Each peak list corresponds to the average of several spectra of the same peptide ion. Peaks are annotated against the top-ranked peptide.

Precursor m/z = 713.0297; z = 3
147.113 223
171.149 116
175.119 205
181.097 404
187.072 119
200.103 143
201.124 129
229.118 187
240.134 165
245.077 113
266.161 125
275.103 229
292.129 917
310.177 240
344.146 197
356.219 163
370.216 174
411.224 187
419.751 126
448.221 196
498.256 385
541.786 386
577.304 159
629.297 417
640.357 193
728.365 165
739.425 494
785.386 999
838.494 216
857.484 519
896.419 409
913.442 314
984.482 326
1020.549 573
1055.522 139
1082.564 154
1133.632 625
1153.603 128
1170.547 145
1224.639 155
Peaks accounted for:
785.386,y7
739.425,b6
629.297,y5
896.419,y8-NH3
541.786,b9 2+
498.256,y4
984.482,y9
913.442,y8
310.177,y2
147.113,y1
838.494,b7
344.146,int VED
448.221,y8-H2O 2+
640.357,b5
229.118,int VE
411.224,y3
370.216,b6 2+
728.365,y6
577.304,b10 2+
1224.639,b11
1082.564,b9
1170.547,y11
200.103,int AQ
1055.522,y10
201.124,int VE-CO
1153.603,b10
419.751,b7 2+
266.161,b2
187.072,int DA
245.077,int ED
ID: KHNLFVVEDAAQGVMSTYK (confidence 99%)
PTMs: none
Molecular formula: C95H149N25O29S
Calculated mass: 2136.0674 Da
Explained intensity: 65%
Bond coverage: 15 of 18
Organism: Escherichia coli
Order taken from the database: K1-H2, N3-F5

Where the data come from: In terms of species, the sample is from Escherichia coli. Method used for fragmentation: HCD.